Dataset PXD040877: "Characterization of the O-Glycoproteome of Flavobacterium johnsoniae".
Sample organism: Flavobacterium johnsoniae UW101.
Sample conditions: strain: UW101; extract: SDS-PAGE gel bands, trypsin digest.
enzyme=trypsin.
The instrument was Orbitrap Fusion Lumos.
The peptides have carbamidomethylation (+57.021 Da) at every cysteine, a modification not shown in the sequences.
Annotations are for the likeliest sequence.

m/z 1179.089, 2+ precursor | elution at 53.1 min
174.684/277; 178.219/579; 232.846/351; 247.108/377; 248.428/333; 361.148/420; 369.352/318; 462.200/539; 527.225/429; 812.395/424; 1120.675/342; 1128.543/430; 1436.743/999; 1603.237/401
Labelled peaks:
812.395 y6
1436.743 y12
247.108 b2 +[+26.0157]-YG
361.148 b3 +N
462.200 b4 +T
Suggested sequence: [+26.0157]-YGNTTSGTLPLVLSDFENQFK
Assignment confidence: uncertain, 40%
Neutral mass: 2356.163 Da